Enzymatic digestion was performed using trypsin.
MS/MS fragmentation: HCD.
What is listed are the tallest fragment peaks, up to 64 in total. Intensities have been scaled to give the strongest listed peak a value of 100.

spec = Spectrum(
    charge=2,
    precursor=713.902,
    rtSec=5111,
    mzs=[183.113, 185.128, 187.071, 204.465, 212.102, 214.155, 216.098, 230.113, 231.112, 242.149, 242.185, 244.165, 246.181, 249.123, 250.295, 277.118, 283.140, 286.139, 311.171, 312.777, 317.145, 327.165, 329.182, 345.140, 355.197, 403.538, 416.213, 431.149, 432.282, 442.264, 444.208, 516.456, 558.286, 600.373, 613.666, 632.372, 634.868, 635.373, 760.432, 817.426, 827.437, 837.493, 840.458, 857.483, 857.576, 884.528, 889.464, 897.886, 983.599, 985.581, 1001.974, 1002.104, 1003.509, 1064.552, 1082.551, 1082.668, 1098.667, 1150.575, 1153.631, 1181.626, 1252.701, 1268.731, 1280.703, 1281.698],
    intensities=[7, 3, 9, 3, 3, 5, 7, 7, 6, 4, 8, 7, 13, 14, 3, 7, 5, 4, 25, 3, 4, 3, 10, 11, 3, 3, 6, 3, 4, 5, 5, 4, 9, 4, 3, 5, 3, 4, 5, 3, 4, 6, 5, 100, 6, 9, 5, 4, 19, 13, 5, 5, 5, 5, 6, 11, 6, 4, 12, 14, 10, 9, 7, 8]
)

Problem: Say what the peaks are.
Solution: 246.181 = y2 | 432.282 = y4 | 600.373 = y6 | 884.528 = y8 | 983.599 = y9 | 1082.668 = y10 | 1268.731 = y12 | 634.868 = y12^2 | 216.098 = b3 | 345.140 = b4 | 444.208 = b5 | 827.437 = b8 | 1082.551 = b11 | 1181.626 = b12 | 1280.703 = b13 | 1064.552 = b11-18 | 317.145 = a4 | 416.213 = a5 | 1153.631 = a12 | 1252.701 = a13 | 286.139 = internal GEV | 355.197 = internal PASV | 635.373 = y12^2 M+1 | 1281.698 = b13 M+1

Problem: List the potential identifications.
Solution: SAGEVVQRPASVVK
Match confidence: 99%
Other contenders: nothing close